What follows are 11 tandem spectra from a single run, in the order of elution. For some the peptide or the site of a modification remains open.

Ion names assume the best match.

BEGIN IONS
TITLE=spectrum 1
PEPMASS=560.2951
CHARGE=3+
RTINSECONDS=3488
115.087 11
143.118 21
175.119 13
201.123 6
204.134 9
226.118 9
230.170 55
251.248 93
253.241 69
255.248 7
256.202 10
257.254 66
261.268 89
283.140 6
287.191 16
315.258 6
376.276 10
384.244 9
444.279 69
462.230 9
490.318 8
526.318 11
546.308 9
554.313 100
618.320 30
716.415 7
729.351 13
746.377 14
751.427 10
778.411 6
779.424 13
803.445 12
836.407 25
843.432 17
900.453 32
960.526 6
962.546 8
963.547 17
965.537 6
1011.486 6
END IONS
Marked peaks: b4 at 554.313; intact tag at 230.170; y9 at 900.453; y6 at 618.320; y8 at 843.432; b1 at 287.191; y7 at 746.377; y7-NH3 at 729.351; y1 at 175.119; b6 at 779.424; a4 at 526.318; a6 at 751.427; y4 at 462.230; b2 at 384.244; y10-NH3 at 1011.486; GPQ internal at 283.140
Candidate peptides:
1) (+229.16)-GPP(+15.99)GPQGPQGVTGER [75%]

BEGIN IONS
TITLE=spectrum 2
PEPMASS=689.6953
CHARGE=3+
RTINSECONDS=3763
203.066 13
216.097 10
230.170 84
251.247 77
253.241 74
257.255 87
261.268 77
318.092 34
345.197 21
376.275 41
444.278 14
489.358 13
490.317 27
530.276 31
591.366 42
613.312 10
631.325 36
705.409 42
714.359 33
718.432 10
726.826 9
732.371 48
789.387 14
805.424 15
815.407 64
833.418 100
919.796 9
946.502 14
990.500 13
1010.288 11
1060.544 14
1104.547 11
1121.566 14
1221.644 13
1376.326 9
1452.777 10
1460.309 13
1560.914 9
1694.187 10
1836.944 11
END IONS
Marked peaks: b6 at 833.418; intact tag at 230.170; b6-H2O at 815.407; b5 at 732.371; y4 at 705.409; y3 at 591.366; y1 at 376.275; b4 at 631.325; b5-H2O at 714.359; b3 at 530.276; y2 at 490.317; b1 at 345.197; a6 at 805.424; b7 at 946.502; y8 at 1121.566; b8 at 1060.544; y7-NH3 at 990.500; y8-NH3 at 1104.547; b4-H2O at 613.312; NT internal at 216.097
Candidate peptides:
1) (+229.16)-N(+0.98)GQTTTINSNTNTNK(+229.16) [99%]
PTMs: a TMT 6/10/11-plex tag on the N-terminus, deamidation on N1 and a TMT 6/10/11-plex tag on K15
Theoretical neutral mass: 2066.0646 Da
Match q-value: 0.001
Protein: Hemicentin (MGAL_10B039176, A0A8B6HCL2)
Species: Mytilus galloprovincialis

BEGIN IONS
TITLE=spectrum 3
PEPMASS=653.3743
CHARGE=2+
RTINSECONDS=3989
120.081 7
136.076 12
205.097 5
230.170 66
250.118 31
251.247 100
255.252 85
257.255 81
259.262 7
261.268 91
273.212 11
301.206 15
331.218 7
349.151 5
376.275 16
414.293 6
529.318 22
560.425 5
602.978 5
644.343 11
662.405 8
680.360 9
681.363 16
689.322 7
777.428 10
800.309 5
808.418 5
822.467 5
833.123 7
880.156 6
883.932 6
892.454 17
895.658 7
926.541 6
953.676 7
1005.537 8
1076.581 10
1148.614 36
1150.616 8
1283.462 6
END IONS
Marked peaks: intact tag at 230.170; b3 at 529.318; y6 at 892.454; y1 at 376.275; b1 at 301.206; a1 at 273.212; b4 at 644.343; y5 at 777.428; y7 at 1005.537; y4 at 662.405; b2 at 414.293
Candidate peptides:
1) (+229.16)-ALN(+0.98)DQASK(+229.16) [99%]
PTMs: a TMT 6/10/11-plex tag on the N-terminus, deamidation on N3 and a TMT 6/10/11-plex tag on K8
Theoretical neutral mass: 1304.7342 Da
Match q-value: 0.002

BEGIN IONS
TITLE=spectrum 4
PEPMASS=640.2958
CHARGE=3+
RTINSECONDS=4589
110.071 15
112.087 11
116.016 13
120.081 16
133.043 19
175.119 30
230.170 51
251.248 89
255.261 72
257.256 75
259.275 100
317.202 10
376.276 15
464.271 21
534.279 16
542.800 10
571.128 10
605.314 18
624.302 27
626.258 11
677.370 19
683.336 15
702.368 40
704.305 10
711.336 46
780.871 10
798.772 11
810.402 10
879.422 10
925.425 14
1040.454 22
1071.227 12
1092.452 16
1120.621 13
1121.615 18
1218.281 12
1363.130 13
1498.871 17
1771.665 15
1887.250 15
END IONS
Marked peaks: intact tag at 230.170; b4 at 711.336; y6-NH3 at 702.368; y1 at 175.119; b3 at 624.302; b7 at 1040.454; b2 at 464.271; C(cam) immonium at 133.043; y5-NH3 at 605.314; y9-NH3 at 1092.452; y4-NH3 at 534.279; F immonium at 120.081; a4 at 683.336; b6 at 925.425; R-NH3 immonium at 112.087; b5 at 810.402; y7 at 879.422; b1 at 317.202
Candidate peptides:
1) (+229.16)-SFC(+57.02)SVDDC(+57.02)PAGYRR [99%]
PTMs: a TMT 6/10/11-plex tag on the N-terminus, carbamidomethylation on C3 and carbamidomethylation on C8
Theoretical neutral mass: 1917.8665 Da
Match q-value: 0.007
Protein: Tyrosine-protein kinase ephrin type A/B receptor-like domain-containing protein (MGAL_10B024072, A0A8B6FCM7)
Species: Mytilus galloprovincialis

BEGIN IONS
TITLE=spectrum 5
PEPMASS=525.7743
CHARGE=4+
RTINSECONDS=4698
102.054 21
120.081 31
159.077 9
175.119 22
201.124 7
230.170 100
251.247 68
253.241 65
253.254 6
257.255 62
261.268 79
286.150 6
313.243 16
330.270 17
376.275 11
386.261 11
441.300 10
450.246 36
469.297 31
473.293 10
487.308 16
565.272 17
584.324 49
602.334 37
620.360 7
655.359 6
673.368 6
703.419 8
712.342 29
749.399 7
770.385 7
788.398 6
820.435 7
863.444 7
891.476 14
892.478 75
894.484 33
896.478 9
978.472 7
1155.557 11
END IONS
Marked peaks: intact tag at 230.170; b3-H2O at 584.324; b3 at 602.334; y3 at 450.246; F immonium at 120.081; b2-H2O at 469.297; y5 at 712.342; y1 at 175.119; a1 at 102.054; y4 at 565.272; b2 at 487.308; K(+229.16)FD internal at 620.360; EK(+229.16)FD internal at 749.399; b5-H2O at 770.385; b4-H2O at 655.359; b4 at 673.368; b5 at 788.398; y2-NH3 at 286.150
Candidate peptides:
1) EK(+229.16)DADNEK(+229.16)FDFQR [99%]
PTMs: a TMT 6/10/11-plex tag on K2 and a TMT 6/10/11-plex tag on K8
Theoretical neutral mass: 2099.0689 Da
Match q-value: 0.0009
Protein: Rootletin (MGAL_10B030738, A0A8B6DTX0)
Species: Mytilus galloprovincialis

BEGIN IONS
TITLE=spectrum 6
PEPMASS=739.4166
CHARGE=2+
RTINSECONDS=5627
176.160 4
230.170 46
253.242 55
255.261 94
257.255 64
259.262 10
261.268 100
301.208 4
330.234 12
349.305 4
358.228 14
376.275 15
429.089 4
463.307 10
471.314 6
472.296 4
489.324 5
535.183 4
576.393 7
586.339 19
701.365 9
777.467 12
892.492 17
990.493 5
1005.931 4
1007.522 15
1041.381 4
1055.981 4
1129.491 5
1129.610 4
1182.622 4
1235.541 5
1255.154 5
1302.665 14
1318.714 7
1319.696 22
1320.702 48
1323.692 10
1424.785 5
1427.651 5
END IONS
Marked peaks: intact tag at 230.170; b3 at 586.339; y6 at 892.492; y7 at 1007.522; y1 at 376.275; b1 at 358.228; a1 at 330.234; y5 at 777.467; y2 at 463.307; b4 at 701.365; y3 at 576.393; b2 at 471.314; y7-NH3 at 990.493
Candidate peptides:
1) (+229.16)-QLN(+0.98)DSNLSK(+229.16) [99%]
PTMs: a TMT 6/10/11-plex tag on the N-terminus, deamidation on N3 and a TMT 6/10/11-plex tag on K9
Theoretical neutral mass: 1476.8190 Da
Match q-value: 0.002

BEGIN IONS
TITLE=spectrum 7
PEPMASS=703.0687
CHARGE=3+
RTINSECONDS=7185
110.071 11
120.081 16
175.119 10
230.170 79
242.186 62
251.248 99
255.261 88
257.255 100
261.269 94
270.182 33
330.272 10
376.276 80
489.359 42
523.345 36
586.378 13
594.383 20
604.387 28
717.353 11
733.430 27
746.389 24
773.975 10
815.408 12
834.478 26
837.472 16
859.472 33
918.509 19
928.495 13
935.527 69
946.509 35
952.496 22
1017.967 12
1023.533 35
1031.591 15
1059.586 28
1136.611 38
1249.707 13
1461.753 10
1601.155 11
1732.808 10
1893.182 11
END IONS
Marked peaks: y1 at 376.276; intact tag at 230.170; y6 at 935.527; y2 at 489.359; b7 at 946.509; b6 at 859.472; b8 at 1059.586; y3 at 604.387; y4 at 733.430; y5 at 834.478; y6-NH3 at 918.509; y7-NH3 at 1031.591; b7-H2O at 928.495; b3 at 586.378
Candidate peptides:
1) LDK(+229.16)TGDSLITTEDLK(+229.16) [99%]
PTMs: a TMT 6/10/11-plex tag on K3 and a TMT 6/10/11-plex tag on K15
Theoretical neutral mass: 2106.1826 Da
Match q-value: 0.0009

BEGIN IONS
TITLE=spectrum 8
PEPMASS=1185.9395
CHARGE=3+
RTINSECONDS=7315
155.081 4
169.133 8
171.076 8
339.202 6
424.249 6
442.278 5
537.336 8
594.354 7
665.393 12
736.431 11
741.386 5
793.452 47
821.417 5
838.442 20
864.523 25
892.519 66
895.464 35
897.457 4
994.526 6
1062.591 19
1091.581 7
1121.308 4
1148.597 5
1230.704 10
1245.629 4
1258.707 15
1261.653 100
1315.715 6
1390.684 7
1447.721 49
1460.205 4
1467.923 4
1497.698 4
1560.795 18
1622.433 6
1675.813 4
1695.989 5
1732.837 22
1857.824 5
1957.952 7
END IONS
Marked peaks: y13 at 1261.653; b8 at 892.519; y15 at 1447.721; b7 at 793.452; y9 at 895.464; a8 at 864.523; y18 at 1732.837; y8 at 838.442; b10 at 1062.591; y16 at 1560.795; b12 at 1258.707; b5 at 665.393; b6 at 736.431; a12 at 1230.704; b3 at 537.336; P(+15.99)G internal at 171.076; y11 at 1091.581; b4 at 594.354; y14 at 1390.684; y20 at 1957.952; b13 at 1315.715; y10 at 994.526; b2 at 424.249; y4 at 442.278; y12 at 1148.597; y8-NH3 at 821.417; y7 at 741.386; y17 at 1675.813; GP internal at 155.081
Candidate peptides:
1) (+229.16)-GHLGAAGVP(+15.99)GPVGPEGPQGDIGEP(+15.99)GPVGPP(+15.99)GELGPR [70%]

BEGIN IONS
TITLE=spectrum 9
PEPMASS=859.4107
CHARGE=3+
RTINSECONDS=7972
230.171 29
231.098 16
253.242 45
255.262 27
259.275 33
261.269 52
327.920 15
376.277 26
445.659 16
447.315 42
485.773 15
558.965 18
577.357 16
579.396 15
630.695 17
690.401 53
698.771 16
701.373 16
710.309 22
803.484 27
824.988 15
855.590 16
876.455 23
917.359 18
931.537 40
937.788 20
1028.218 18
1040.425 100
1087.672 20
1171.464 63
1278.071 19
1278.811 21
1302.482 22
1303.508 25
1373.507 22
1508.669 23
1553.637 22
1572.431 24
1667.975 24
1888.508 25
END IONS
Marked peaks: b9 at 1040.425; b10 at 1171.464; y4 at 690.401; y2 at 447.315; y7 at 931.537; intact tag at 230.171; y5 at 803.484; y1 at 376.277; b6 at 710.309; b2 at 231.098
Candidate peptides:
1) TEVNHETDNMMTEIGALNEAK(+229.16) [90%]
PTMs: a TMT 6/10/11-plex tag on K21
Theoretical neutral mass: 2575.2097 Da
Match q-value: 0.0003
Protein: Tektin (MGAL_10B026084, A0A8B6GHQ1)
Species: Mytilus galloprovincialis

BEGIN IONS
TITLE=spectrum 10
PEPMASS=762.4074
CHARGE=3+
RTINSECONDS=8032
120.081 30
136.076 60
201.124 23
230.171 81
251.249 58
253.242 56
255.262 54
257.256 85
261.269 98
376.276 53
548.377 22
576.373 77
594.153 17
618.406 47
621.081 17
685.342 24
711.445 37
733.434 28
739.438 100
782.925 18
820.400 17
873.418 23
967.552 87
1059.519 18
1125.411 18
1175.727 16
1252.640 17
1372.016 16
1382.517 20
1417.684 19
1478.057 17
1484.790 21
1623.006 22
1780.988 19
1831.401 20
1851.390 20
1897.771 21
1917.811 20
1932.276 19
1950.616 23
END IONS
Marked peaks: b4 at 739.438; b6 at 967.552; intact tag at 230.171; b3 at 576.373; Y immonium at 136.076; y1 at 376.276; y3 at 618.406; a4 at 711.445; F immonium at 120.081; y4 at 733.434; a3 at 548.377; y7-NH3 at 1059.519
Candidate peptides:
1) K(+229.16)FAYIDLENNDDLEK(+229.16) [70%]
2) (+229.16)-KFAYIDLENNDDLEK(+229.16) [15%]
The site of the modification is ambiguous.
Protein: Nucleolin (MGAL_10B047439, A0A8B6EPX2)
Species: Mytilus galloprovincialis

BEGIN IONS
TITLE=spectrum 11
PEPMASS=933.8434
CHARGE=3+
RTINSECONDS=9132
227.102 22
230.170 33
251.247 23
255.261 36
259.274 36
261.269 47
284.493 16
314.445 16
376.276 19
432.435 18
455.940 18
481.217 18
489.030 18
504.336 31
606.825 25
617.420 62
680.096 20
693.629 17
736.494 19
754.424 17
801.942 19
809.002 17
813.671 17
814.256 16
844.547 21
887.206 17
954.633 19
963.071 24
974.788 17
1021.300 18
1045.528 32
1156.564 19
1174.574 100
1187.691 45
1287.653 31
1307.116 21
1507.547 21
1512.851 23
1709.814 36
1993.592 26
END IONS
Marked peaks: b9 at 1174.574; y3 at 617.420; y9 at 1187.691; intact tag at 230.170; b8 at 1045.528; b10 at 1287.653; y2 at 504.336; y12 at 1512.851; y5 at 844.547; b9-H2O at 1156.564; y1 at 376.276
Candidate peptides:
1) ESDK(+229.16)DIGAELPEVGSAQNILQK(+229.16) [90%]
PTMs: a TMT 6/10/11-plex tag on K4 and a TMT 6/10/11-plex tag on K22
Theoretical neutral mass: 2798.5067 Da
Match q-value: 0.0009
Protein: LIM zinc-binding domain-containing protein (MGAL_10B005440, A0A8B6GV25)
Species: Mytilus galloprovincialis

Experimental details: The sample was prepared from Mytilus galloprovincialis. The sample: run type: fraction series; material: gills; mixed conditions: control, solvent control (acetone) and TDCPP 10 µg/L at 7 and 28 days; extract: high pH reversed-phase peptide fraction; fraction: fraction 3. The protease used was trypsin. These spectra were measured on LTQ Orbitrap Elite.